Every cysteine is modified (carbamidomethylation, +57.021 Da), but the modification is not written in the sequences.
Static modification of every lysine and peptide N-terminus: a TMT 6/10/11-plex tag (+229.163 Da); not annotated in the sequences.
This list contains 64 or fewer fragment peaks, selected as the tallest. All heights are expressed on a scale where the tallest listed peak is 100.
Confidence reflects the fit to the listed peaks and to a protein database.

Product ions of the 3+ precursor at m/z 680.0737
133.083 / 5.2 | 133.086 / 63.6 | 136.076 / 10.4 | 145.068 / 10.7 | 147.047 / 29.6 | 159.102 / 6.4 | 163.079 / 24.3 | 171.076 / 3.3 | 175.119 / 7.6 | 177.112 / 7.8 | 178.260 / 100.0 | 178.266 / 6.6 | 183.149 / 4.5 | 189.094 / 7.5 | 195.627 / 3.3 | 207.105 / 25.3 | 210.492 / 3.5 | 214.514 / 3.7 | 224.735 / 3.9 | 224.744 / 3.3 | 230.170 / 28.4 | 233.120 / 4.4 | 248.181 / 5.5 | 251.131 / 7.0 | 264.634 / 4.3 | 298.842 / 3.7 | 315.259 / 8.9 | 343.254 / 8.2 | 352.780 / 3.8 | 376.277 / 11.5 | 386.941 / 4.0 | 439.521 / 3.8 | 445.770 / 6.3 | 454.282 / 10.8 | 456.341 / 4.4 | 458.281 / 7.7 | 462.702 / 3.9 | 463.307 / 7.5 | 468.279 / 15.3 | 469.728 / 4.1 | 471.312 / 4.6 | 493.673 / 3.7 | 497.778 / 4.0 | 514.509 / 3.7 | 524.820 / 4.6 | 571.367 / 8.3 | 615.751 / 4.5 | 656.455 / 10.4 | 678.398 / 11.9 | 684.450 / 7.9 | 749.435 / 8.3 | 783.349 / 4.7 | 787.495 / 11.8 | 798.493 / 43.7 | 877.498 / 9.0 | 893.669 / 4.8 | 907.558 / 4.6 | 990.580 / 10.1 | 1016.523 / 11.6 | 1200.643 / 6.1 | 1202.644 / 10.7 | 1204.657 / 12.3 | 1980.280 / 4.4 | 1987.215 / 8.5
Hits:
1. IDLLNHLIQASQSK - high, 99%
Mods: only the fixed ones
Molecular formula: C85[13C]8H158N22[15N]2O26
Mass error: +0.2 ppm
Share of listed intensity explained: 29%
Backbone bonds with an ion: 12 of 13
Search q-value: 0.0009
Measured neutral mass: 2037.199 Da
Residues whose order the peaks leave open: S11-Q12
Annotation:
- intact tag, 230.17
- a1, 315.26
- b1, 343.25
- y1, 376.28
- b2, 458.28
- y2, 463.31
- b6(2+), 468.28
- b7(2+), 524.82
- b3, 571.37
- a4, 656.46
- y4, 678.40
- b4, 684.45
- y5, 749.44
- b5, 798.49
- y6, 877.50
- y7, 990.58

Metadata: Species of origin: Cricetulus griseus. The digest was prepared with trypsin. The instrument was Orbitrap Fusion Lumos, and the fragmentation method was HCD.